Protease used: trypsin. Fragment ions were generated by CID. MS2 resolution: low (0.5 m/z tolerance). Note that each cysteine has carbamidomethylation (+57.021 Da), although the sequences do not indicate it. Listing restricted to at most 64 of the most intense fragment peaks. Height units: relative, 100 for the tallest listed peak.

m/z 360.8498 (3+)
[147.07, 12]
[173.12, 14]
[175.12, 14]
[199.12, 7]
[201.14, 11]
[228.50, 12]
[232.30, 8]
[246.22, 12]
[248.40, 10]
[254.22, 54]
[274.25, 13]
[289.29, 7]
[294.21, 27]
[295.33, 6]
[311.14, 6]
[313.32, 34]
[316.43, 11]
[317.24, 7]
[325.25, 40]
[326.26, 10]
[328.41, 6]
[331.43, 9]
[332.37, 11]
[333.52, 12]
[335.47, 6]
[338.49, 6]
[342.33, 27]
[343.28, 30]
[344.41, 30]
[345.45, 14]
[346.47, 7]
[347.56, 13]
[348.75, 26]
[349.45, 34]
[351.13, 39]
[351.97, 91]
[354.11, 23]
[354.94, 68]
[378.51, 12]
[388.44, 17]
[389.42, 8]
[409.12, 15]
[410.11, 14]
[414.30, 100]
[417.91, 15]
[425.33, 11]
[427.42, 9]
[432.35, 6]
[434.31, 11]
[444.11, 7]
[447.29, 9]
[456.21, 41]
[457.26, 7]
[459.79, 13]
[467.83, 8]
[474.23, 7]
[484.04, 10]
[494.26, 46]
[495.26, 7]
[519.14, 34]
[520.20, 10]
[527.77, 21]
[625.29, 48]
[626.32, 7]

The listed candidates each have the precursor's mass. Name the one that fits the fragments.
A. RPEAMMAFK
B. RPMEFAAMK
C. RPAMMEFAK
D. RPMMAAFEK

Candidate C: RPAMMEFAK.

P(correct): 0.95
Peak identities: y1+ 147.07; y2-NH3+ 201.14; b2+ 254.22; b5++ 294.21; y5++ 313.32; b3+ 325.25; prec-H2O+++ 354.94; y7++ 414.30; b7++ 432.35; b4+ 456.21; b4+ isotope 457.26; b8++ 467.83; y4+ 494.26; y4+ isotope 495.26; y5+ 625.29; y5+ isotope 626.32